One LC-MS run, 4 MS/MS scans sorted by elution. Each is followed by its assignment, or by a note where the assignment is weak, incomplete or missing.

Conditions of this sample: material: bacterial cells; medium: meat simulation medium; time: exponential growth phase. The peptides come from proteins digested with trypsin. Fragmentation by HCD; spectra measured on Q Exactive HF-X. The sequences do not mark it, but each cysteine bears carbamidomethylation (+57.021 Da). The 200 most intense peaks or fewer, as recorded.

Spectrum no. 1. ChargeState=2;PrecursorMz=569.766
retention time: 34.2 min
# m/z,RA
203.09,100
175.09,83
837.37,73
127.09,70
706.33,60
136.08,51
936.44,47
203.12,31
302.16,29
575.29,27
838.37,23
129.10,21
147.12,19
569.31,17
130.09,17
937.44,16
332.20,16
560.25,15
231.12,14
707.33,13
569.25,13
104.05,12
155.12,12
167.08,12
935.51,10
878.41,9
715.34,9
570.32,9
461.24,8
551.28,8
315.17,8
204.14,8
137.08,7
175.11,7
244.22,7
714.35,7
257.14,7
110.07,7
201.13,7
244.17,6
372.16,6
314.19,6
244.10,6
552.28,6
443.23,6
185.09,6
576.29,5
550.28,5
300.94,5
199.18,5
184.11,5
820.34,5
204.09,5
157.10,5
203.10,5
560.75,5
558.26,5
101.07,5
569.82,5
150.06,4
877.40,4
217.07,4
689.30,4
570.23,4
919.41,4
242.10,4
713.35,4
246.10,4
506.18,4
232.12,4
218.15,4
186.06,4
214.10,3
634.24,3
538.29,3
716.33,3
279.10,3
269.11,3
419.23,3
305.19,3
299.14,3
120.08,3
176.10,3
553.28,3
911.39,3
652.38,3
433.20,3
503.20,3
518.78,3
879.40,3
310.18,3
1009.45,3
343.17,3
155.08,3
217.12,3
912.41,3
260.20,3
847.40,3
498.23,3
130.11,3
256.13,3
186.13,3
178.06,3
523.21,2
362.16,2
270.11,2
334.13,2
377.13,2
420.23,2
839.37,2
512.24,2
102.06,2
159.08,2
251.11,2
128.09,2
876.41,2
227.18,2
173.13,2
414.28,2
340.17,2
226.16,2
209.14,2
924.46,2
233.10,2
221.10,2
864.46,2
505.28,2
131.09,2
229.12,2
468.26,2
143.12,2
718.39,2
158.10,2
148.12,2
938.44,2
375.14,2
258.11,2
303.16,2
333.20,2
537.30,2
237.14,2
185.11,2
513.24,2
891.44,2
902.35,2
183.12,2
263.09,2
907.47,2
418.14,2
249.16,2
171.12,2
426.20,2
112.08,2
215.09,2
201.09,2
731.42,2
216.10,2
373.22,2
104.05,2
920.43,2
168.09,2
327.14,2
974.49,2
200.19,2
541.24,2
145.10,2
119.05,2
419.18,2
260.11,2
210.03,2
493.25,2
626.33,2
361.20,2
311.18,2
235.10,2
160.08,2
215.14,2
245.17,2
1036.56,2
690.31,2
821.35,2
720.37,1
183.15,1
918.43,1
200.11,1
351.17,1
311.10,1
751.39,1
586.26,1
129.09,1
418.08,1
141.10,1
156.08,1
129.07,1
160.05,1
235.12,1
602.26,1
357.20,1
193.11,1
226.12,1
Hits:
1. AMVMMNEQGK (prob. 99%)
Monoisotopic mass: 1137.4981 Da
Taxon: Brochothrix thermosphacta
Neutral mass: 1137.517 Da
Peak annotations: 147.12 y1, 204.14 y2, 332.20 y3, 461.24 y4, 575.29 y5, 706.33 y6, 837.37 y7, 936.44 y8, 203.09 b2, 302.16 b3, 433.20 b4, 129.10 y1-H2O, 130.09 y1-NH3, 186.13 y2-H2O, 314.19 y3-H2O, 315.17 y3-NH3, 443.23 y4-H2O, 558.26 y5-NH3, 689.30 y6-NH3, 820.34 y7-NH3, 918.43 y8-H2O, 919.41 y8-NH3, 175.09 a2, 203.12 MV-CO internal, 216.10 NE-CO internal, 231.12 MV internal, 235.10 MM-CO internal, 244.10 NE internal, 246.10 MN internal, 258.11 EQ internal, 263.09 MM internal, 362.16 MVM internal, 372.16 NEQ internal, 375.14 MNE internal, 377.13 MMN internal, 503.20 MNEQ internal, 506.18 MMNE internal, 101.07 imm Q, 102.06 imm E, 104.05 imm M, 130.11 y1-H2O M+1, 131.09 y1-NH3 M+1, 148.12 y1 M+1, 176.10 a2 M+1, 204.09 b2 M+1, 303.16 b3 M+1, 333.20 y3 M+1, 576.29 y5 M+1, 690.31 y6-NH3 M+1, 707.33 y6 M+1, 821.35 y7-NH3 M+1, 838.37 y7 M+1, 839.37 y7 M+2, 937.44 y8 M+1, 938.44 y8 M+2

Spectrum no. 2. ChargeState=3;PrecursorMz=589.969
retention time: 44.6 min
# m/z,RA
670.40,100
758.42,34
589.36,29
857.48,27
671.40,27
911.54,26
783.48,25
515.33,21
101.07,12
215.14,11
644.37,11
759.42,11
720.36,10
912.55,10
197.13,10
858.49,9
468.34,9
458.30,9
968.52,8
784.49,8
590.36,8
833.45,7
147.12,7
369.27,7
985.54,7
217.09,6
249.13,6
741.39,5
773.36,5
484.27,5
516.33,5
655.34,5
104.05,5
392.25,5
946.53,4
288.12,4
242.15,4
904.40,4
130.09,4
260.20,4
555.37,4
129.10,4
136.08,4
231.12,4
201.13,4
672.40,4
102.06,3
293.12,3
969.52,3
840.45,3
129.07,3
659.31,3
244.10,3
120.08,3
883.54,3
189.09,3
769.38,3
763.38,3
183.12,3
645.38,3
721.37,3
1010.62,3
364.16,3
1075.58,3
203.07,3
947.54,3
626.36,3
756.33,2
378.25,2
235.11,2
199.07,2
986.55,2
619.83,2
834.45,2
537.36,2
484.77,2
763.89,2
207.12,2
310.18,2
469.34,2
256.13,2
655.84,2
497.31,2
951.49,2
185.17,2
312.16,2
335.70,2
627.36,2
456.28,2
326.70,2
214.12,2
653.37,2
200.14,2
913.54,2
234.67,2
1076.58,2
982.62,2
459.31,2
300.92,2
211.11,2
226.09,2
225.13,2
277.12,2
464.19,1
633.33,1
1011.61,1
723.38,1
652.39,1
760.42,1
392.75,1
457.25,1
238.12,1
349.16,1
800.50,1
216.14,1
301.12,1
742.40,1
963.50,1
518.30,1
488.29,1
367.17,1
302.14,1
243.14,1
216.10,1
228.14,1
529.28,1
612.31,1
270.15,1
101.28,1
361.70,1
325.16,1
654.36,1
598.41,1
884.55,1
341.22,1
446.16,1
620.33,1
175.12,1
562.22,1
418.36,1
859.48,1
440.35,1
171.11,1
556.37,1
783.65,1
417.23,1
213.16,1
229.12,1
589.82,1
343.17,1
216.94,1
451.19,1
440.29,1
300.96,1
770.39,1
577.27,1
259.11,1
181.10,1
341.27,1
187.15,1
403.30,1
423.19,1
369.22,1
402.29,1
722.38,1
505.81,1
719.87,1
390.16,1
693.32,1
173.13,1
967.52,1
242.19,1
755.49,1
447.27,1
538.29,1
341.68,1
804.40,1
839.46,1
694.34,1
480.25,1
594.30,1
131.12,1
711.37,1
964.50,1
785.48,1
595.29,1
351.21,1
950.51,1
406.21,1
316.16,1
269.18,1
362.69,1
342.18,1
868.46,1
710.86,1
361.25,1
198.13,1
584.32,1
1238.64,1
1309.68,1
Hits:
1. EISEAYEILSDDQKK (prob. 90%)
Monoisotopic mass: 1766.8574 Da
Taxon: Brochothrix thermosphacta
Neutral mass: 1766.885 Da
Peak annotations: 147.12 y1, 518.30 y4, 633.33 y5, 720.36 y6, 833.45 y7, 417.23 y7 2+, 946.53 y8, 1075.58 y9, 538.29 y9 2+, 1238.64 y10, 619.83 y10 2+, 1309.68 y11, 655.34 y11 2+, 719.87 y12 2+, 763.38 y13 2+, 243.14 b2, 693.32 b6, 129.10 y1-H2O, 130.09 y1-NH3, 529.28 y9-H2O 2+, 710.86 y12-H2O 2+, 225.13 b2-H2O, 312.16 b3-H2O, 102.06 a1, 215.14 a2, 101.07 imm Q, 136.08 imm Y, 216.14 a2 M+1, 620.33 y10 2+ M+1, 655.84 y11 2+ M+1, 711.37 y12-H2O 2+ M+1, 721.37 y6 M+1, 834.45 y7 M+1, 947.54 y8 M+1, 1076.58 y9 M+1
Likely also present: EFMNSDFYK (2+), giving 277.12 b2, 310.18 y2, 457.25 y3, 659.31 y5, 773.36 y6, 904.40 y7

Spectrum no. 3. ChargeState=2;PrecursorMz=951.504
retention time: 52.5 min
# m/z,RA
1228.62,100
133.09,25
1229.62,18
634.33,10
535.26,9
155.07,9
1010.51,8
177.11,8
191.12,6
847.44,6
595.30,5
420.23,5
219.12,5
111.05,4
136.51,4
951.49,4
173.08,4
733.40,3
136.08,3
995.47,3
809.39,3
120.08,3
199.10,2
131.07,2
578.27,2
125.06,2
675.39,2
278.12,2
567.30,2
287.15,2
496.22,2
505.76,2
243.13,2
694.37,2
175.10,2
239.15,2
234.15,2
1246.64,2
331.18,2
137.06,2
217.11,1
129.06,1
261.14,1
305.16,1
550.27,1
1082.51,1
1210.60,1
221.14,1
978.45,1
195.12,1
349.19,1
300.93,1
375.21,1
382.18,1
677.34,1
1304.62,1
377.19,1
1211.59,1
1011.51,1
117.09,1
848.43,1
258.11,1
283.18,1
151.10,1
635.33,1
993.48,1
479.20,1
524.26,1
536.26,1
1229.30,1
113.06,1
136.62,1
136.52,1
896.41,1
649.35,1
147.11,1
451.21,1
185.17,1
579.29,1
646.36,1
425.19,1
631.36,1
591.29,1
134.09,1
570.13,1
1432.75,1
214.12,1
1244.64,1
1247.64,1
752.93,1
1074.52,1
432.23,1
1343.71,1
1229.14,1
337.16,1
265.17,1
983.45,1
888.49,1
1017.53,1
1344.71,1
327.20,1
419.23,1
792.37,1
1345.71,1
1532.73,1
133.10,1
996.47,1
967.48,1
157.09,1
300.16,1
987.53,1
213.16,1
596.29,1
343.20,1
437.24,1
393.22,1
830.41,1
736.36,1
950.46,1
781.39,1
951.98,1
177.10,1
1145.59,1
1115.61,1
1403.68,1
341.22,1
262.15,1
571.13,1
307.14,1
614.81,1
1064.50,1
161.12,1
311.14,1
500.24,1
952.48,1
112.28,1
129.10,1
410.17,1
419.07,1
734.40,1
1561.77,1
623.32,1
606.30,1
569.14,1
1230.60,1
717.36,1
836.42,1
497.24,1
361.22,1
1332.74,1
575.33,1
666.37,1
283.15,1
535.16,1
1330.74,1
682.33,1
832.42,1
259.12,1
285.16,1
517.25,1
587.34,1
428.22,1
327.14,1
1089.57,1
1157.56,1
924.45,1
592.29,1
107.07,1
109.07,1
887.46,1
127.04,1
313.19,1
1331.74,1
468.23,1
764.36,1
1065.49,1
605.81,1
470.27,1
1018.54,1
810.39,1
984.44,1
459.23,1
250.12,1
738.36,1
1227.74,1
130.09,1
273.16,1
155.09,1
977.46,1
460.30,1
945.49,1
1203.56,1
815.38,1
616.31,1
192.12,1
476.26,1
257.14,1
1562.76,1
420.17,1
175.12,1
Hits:
1. LVQESVTQEEIADVVSR (prob. 60%)
Neutral mass: 1900.993 Da
Peak annotations: 175.12 y1, 262.15 y2, 361.22 y3, 460.30 y4, 575.33 y5, 646.36 y6, 888.49 y8, 1017.53 y9, 1145.59 y10, 1246.64 y11, 1432.75 y13, 1561.77 y14, 781.39 y14 2+, 213.16 b2, 341.22 b3, 470.27 b4, 343.20 y3-H2O, 1228.62 y11-H2O, 614.81 y11-H2O 2+, 836.42 y15-H2O 2+, 185.17 a2, 951.49 precursor 2+, 1018.54 y9 M+1, 1229.62 y11-H2O M+1, 1247.64 y11 M+1, 1562.76 y14 M+1

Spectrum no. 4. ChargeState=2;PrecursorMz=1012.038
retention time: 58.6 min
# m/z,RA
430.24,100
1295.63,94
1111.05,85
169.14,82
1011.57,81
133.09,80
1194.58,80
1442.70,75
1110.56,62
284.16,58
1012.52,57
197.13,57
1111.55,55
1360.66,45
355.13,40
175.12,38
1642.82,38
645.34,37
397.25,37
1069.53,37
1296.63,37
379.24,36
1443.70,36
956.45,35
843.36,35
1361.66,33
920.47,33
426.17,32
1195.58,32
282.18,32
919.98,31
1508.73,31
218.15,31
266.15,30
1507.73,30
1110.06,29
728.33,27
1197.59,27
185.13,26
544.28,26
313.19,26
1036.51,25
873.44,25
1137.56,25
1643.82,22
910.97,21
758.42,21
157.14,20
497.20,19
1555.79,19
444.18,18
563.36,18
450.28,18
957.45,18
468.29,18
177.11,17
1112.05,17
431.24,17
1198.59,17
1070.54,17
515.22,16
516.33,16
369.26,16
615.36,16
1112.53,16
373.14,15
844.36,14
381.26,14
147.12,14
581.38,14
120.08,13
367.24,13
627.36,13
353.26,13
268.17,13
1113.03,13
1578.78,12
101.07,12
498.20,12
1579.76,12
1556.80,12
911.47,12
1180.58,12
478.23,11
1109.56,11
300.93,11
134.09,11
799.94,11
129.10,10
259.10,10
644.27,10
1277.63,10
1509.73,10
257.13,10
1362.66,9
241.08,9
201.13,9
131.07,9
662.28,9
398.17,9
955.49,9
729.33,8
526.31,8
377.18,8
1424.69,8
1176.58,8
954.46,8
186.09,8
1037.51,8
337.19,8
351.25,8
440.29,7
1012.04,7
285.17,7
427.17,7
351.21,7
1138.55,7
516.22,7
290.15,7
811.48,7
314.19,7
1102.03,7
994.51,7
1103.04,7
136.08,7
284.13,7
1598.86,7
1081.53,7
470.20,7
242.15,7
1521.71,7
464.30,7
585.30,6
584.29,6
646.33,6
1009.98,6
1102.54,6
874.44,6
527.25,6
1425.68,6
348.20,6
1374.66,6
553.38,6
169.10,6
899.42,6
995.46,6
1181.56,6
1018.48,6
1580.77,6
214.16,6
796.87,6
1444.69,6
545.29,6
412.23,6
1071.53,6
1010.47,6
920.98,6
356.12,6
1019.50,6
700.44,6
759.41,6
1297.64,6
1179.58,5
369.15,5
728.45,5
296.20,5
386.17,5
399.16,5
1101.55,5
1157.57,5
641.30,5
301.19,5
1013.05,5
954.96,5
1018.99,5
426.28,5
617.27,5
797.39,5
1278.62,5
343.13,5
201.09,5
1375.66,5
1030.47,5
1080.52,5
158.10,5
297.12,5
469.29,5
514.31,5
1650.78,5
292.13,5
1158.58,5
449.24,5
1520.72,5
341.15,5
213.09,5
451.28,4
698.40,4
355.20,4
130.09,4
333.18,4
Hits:
1. IAPVSLFTGTYDITNPDAK (prob. 99%)
Monoisotopic mass: 2022.0310 Da
Neutral mass: 2022.061 Da
Peak annotations: 147.12 y1, 218.15 y2, 333.18 y3, 430.24 y4, 544.28 y5, 758.42 y7, 873.44 y8, 1036.51 y9, 1137.56 y10, 1194.58 y11, 1295.63 y12, 1442.70 y13, 1555.79 y14, 1642.82 y15, 919.98 y17 2+, 955.49 y18 2+, 185.13 b2, 282.18 b3, 381.26 b4, 468.29 b5, 581.38 b6, 728.45 b7, 129.10 y1-H2O, 130.09 y1-NH3, 201.13 y2-NH3, 412.23 y4-H2O, 527.25 y5-NH3, 1176.58 y11-H2O, 1277.63 y12-H2O, 1424.69 y13-H2O, 910.97 y17-H2O 2+, 450.28 b5-H2O, 563.36 b6-H2O, 811.48 b8-H2O, 157.14 a2, 353.26 a4, 440.29 a5, 553.38 a6, 1012.04 precursor 2+, 266.15 PVS-H2O internal, 268.17 APV internal, 284.13 PDA internal, 284.16 PVS internal, 348.20 SLF internal, 355.20 APVS internal, 397.25 PVSL internal, 398.17 NPDA internal, 449.24 SLFT internal, 120.08 imm F, 136.08 imm Y, 285.17 PVS internal M+1, 431.24 y4 M+1, 451.28 b5-H2O M+1, 469.29 b5 M+1, 874.44 y8 M+1, 911.47 y17-H2O 2+ M+1, 920.47 y17 2+ M+1, 920.98 y17 2+ M+2, 1037.51 y9 M+1, 1138.55 y10 M+1, 1195.58 y11 M+1, 1278.62 y12-H2O M+1, 1296.63 y12 M+1, 1297.64 y12 M+2, 1443.70 y13 M+1, 1556.80 y14 M+1, 1643.82 y15 M+1
Likely also present: EENAAFYQLIDSYTSDR (2+), giving 175.12 y1, 259.10 b2, 290.15 y2, 373.14 b3, 377.18 y3, 444.18 b4, 478.23 y4, 515.22 b5, 641.30 y5, 662.28 b6, 728.33 y6, 843.36 y7, 956.45 y8, 1069.53 y9, 1197.59 y10, 1360.66 y11, 1507.73 y12